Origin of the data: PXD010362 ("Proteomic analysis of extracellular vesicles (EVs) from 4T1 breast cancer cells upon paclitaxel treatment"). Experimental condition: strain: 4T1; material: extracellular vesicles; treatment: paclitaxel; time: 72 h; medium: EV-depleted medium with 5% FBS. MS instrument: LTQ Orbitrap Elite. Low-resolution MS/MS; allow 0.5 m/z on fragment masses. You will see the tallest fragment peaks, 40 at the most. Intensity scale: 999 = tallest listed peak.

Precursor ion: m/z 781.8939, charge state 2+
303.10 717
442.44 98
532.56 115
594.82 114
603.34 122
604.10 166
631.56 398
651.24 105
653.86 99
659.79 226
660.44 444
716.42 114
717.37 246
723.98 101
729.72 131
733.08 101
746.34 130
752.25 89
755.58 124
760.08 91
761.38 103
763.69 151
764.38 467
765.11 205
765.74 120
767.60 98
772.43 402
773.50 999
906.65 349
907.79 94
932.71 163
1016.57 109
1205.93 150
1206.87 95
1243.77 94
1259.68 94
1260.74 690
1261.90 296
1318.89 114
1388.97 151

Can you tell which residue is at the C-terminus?
It is arginine (R).

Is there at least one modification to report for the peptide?
Yes, it is modified: carbamidomethylation on C7.

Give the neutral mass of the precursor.
The expression (m/z − 1.00728) × 2 evaluates to 1561.773 Da.

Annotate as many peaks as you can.
mz,ion
303.10,y2
532.56,y4
631.56,y5
651.24,y11-H2O 2+
746.34,y6
772.43,parent-H2O 2+
906.65,y7
907.79,y7 isotope
932.71,b8
1205.93,y10
1206.87,y10 isotope
1243.77,b11-NH3
1260.74,b11
1261.90,b11 isotope
1318.89,y11
1388.97,b12

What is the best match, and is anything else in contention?
* MILGNKC[Carbamidomethyl]DVNDKR [confident]

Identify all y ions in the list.
y2, y4, y5, y6, y7, y10 and y11.

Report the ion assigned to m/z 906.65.
Peak m/z 906.65 -> y7: the last 7 residues (CDVNDKR), charge 1+.